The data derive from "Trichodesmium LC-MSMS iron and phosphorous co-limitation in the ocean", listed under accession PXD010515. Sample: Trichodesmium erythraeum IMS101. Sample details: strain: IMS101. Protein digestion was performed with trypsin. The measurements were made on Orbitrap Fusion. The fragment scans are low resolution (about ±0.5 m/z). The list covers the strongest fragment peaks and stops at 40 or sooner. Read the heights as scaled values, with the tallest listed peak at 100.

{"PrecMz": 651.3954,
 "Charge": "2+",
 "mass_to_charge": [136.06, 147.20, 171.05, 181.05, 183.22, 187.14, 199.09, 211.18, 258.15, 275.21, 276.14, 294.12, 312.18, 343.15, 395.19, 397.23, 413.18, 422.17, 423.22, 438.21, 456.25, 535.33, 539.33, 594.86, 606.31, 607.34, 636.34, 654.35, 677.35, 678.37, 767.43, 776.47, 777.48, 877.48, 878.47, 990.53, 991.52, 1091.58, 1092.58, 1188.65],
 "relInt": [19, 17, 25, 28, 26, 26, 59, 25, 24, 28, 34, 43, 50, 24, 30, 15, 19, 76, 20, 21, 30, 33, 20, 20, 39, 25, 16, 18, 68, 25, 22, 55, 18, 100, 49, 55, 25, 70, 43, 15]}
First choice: IPTITVAAIFQK
How sure: confident, 99%
Error: +0.6 ppm | Explained intensity: 69% | Backbone bonds with an ion: 11 of 11 | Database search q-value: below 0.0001 | Protein: Putative secreted protein (Tery_0706, Q118D4) | Protein's organism: Trichodesmium erythraeum | Neutral mass: 1300.776 Da | Order taken from the database: none
Peaks accounted for: 147.20 y1 | 275.21 y2 | 422.17 y3 | 535.33 y4 | 606.31 y5 | 677.35 y6 | 776.47 y7 | 877.48 y8 | 990.53 y9 | 1091.58 y10 | 1188.65 y11 | 594.86 y11²⁺ | 211.18 b2 | 312.18 b3 | 767.43 b8 | 258.15 y2-NH3 | 294.12 b3-H2O | 183.22 a2 | 397.23 a4 | 423.22 y3 isotope | 777.48 y7 isotope | 878.47 y8 isotope | 991.52 y9 isotope | 1092.58 y10 isotope